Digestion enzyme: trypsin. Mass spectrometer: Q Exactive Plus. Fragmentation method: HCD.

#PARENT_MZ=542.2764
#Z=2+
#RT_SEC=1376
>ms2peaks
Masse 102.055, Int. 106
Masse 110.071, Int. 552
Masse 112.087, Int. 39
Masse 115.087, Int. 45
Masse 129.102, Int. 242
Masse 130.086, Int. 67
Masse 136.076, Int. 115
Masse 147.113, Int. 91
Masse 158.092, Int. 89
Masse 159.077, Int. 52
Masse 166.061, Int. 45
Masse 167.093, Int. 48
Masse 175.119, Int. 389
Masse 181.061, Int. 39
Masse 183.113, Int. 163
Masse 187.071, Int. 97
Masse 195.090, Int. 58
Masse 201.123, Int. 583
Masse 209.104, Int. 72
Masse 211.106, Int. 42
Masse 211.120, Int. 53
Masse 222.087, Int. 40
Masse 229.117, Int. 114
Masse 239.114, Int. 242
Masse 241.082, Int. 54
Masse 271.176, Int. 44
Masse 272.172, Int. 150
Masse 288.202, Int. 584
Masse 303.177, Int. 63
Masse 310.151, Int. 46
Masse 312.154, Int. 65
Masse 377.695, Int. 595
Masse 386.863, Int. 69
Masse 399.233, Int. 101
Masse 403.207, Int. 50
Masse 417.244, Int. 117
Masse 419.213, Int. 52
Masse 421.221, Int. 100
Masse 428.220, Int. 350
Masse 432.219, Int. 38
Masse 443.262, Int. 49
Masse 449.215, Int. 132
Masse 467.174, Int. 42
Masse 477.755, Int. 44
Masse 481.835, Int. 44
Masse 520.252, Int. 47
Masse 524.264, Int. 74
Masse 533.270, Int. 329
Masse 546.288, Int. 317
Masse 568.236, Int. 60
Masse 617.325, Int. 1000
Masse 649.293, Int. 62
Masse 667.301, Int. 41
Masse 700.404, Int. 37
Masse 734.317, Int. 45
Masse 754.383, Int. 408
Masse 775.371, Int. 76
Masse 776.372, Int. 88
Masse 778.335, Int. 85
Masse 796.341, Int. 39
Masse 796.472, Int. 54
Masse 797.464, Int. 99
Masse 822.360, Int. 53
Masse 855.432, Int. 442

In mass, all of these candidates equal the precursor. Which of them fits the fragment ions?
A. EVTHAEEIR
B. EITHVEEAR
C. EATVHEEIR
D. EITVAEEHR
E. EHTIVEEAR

A fits best. b and y ions with a match: 13 for A, 2 for B, 7 for C, 2 for D and 2 for E.

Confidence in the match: 99%
Peak identities:
y(1): 175.119
y(2): 288.202
y(3): 417.244
y(4): 546.288
y(5): 617.325
y(6): 754.383
y(6)(2+): 377.695
y(7): 855.432
y(7)(2+): 428.220
y(8)(2+): 477.755
b(2): 229.117
b(6): 667.301
b(7): 796.341
y(1)-NH3: 158.092
y(2)-NH3: 271.176
y(3)-H2O: 399.233
y(7)-H2O(2+): 419.213
b(2)-H2O: 211.106
b(3)-H2O: 312.154
b(4)-H2O: 449.215
b(5)-H2O: 520.252
b(6)-H2O: 649.293
b(7)-H2O: 778.335
a(1): 102.055
a(2): 201.123
parent-H2O(2+): 533.270
HA internal: 209.104
TH-CO internal: 211.120
TH internal: 239.114
THA internal: 310.151
H immonium: 110.071
R-NH3 immonium: 112.087
Likely interfering peptide: AQHQDPGLGGTQEGAR [z=3] - y(3) 303.177, y(4) 432.219, b(7) 734.317, y(8) 775.371